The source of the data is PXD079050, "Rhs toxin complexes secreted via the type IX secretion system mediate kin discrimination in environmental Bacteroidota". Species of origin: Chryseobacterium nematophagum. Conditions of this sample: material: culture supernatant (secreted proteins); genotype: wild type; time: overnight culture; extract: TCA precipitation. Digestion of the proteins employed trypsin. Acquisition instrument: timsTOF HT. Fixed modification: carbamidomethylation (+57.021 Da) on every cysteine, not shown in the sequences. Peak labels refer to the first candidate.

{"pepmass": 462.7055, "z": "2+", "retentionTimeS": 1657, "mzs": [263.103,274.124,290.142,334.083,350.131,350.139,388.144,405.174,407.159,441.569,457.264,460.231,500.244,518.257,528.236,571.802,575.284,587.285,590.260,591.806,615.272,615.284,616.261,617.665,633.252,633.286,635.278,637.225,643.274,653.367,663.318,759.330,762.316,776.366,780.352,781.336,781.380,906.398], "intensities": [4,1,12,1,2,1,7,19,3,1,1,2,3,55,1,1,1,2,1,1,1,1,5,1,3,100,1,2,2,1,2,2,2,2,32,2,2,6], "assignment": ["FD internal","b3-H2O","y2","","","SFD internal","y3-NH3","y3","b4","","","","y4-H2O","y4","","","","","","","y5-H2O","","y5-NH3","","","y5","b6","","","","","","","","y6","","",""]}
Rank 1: GSFDIDDR (prob. 99%)
Elemental formula: C38H57N11O16 | Calculated mass: 923.3985 Da | Bond coverage: 5 of 7 | Termini: one end was not made by the enzyme